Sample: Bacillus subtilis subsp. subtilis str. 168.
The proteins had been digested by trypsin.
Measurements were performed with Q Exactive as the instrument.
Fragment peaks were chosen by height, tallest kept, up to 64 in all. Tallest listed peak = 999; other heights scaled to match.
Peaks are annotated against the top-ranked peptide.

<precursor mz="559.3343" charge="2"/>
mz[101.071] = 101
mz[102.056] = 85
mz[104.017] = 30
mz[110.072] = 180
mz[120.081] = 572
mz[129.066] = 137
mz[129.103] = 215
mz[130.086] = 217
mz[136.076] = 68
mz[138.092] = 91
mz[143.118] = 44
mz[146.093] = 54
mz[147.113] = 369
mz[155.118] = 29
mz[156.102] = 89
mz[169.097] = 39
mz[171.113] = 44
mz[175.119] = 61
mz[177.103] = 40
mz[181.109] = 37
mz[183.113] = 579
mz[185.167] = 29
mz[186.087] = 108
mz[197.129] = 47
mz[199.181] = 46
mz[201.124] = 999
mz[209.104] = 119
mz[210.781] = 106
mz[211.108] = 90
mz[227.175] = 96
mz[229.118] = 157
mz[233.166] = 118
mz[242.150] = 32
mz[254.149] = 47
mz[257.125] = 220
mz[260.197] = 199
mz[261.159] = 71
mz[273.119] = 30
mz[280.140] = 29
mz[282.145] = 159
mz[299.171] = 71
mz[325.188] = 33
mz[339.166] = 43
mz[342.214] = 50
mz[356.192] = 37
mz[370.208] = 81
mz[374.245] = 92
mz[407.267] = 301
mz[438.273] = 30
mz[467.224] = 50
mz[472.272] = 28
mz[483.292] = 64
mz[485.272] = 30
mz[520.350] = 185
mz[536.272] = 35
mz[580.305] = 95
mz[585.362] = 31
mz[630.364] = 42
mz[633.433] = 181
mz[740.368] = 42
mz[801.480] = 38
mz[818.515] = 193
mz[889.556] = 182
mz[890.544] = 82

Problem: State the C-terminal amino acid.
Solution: Lysine [K].

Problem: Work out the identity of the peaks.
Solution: 201.124 -> a_2; 120.081 -> F immonium; 147.113 -> y_1; 407.267 -> y_3; 257.125 -> int(AGQ); 130.086 -> y_1-NH3; 129.103 -> y_1-H2O; 260.197 -> y_2; 818.515 -> y_7; 520.350 -> y_4; 889.556 -> y_8; 633.433 -> y_5; 282.145 -> b_3-H2O; 229.118 -> b_2; 129.066 -> int(AG); 233.166 -> int(LF-CO); 186.087 -> int(GQ); 101.071 -> Q immonium; 227.175 -> int(LL); 580.305 -> b_6-H2O; 374.245 -> int(LLF); 211.108 -> b_2-H2O; 102.056 -> a_1; 370.208 -> int(AGQL); 261.159 -> int(LF); 299.171 -> int(GQL); 467.224 -> b_5-H2O; 199.181 -> int(LL-CO); 143.118 -> int(VA-CO); 171.113 -> int(VA); 339.166 -> b_4-H2O; 801.480 -> y_7-NH3; 356.192 -> int(VAGQ); 242.150 -> int(QL)

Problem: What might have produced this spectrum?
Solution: EVAGQLLFIK
Chance of being right: 0.99

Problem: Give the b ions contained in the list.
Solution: b2.

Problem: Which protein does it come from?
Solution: Uncharacterized protein YugE (yugE, O05234), residues 70 to 79.

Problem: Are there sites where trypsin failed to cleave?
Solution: There are none.